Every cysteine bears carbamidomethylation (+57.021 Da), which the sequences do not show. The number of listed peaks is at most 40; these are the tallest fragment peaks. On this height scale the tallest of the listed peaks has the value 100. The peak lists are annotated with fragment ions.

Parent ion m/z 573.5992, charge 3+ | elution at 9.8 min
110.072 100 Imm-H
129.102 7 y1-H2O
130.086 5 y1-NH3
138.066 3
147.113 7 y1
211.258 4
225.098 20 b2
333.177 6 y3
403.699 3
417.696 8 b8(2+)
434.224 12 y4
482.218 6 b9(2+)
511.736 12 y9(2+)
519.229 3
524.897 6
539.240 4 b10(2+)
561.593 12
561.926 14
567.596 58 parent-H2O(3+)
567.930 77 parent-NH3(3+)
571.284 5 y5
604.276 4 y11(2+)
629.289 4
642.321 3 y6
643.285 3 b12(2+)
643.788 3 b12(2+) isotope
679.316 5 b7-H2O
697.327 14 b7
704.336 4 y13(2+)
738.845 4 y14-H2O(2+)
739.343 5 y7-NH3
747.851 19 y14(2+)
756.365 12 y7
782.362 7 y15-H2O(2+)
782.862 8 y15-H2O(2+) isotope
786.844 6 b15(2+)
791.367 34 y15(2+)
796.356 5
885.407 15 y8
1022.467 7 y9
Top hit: HSSSLGQHENAHTGEK (99%)
Matched intensity: 90% | Protein: Zinc finger protein 90 homolog (ZFP90, Q8TF47) | Residues: 293-308 | Observed mass: 1717.776 Da

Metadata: Origin (species): Homo sapiens. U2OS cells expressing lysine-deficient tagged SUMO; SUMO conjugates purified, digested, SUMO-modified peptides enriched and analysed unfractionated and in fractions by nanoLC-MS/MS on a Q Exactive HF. Recorded for this sample: strain: U2OS; material: cells; method: Q Exactive HF; fraction: F1. Proteins were subjected to digestion with trypsin. Fragment ions were generated by HCD.